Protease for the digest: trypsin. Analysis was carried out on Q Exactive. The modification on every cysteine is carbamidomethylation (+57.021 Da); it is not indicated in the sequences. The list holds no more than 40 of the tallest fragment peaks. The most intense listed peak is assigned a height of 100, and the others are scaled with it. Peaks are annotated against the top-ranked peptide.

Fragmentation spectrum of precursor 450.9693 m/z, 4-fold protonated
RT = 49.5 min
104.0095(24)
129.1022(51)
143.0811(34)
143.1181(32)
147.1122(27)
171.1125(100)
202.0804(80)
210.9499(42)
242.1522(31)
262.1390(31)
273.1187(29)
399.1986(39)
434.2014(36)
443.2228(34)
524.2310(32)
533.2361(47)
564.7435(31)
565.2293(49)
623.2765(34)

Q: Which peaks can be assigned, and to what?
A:
147.1122	y_1 +K
262.1390	y_2 +D
399.1986	y_3 +H
623.2765	y_9++
171.1125	b_2 +VA
242.1522	b_3 +A
443.2228	b_5 +SN
129.1022	y_1-H2O
564.7435	y_8-H2O++
565.2293	y_8-NH3++
143.1181	a_2
143.0811	int AA
202.0804	int SN
273.1187	int ASN

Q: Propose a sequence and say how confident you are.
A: VAASNIVQM[+15.9949]K[+114.0429]DDHDK - secure, 99%

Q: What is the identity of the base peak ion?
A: You are looking at b_2 at m/z 171.1125, which corresponds to the first 2 residues (VA), charge 1+.

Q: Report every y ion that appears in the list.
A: y1, y2, y3 and y9.

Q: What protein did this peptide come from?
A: Proteasome subunit beta type-2 (PSMB2, P49721), residues 20 to 34.